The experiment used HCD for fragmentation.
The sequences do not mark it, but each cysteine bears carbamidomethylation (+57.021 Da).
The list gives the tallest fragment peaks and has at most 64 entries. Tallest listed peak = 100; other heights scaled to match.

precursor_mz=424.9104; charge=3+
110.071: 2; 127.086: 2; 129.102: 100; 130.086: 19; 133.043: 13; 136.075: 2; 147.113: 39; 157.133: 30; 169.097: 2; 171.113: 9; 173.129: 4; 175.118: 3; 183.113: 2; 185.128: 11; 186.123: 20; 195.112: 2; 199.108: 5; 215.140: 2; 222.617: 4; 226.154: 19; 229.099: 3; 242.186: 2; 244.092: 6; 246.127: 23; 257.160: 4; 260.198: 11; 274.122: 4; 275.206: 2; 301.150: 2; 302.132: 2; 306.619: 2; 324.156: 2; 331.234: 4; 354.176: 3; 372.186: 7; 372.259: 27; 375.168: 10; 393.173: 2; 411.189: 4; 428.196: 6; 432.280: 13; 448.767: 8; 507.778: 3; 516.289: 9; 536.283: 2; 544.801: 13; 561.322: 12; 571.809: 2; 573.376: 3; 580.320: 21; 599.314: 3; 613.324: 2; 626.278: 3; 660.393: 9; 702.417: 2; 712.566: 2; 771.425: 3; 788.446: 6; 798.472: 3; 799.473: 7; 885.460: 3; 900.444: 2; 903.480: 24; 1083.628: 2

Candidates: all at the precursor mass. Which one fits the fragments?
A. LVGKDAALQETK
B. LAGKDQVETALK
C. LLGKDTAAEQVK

It's B: LAGKDQVETALK. Series b and y, matched ions: 4 for A, 13 for B and 2 for C.

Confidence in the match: 0.99
Explained peaks:
| m/z | ion |
|---|---|
| 147.113 | y1 |
| 260.198 | y2 |
| 331.234 | y3 |
| 432.280 | y4 |
| 561.322 | y5 |
| 660.393 | y6 |
| 788.446 | y7 |
| 903.480 | y8 |
| 516.289 | y9^2 |
| 544.801 | y10^2 |
| 580.320 | y11^2 |
| 185.128 | b2 |
| 613.324 | b6 |
| 129.102 | y1-H2O |
| 130.086 | y1-NH3 |
| 242.186 | y2-H2O |
| 771.425 | y7-NH3 |
| 885.460 | y8-H2O |
| 507.778 | y9-NH3^2 |
| 536.283 | y10-NH3^2 |
| 571.809 | y11-NH3^2 |
| 157.133 | a2 |
| 186.123 | internal GK |
| 244.092 | internal DQ |
| 257.160 | internal AGK |
| 301.150 | internal GKD |
| 302.132 | internal ETA |
| 372.186 | internal KDQ |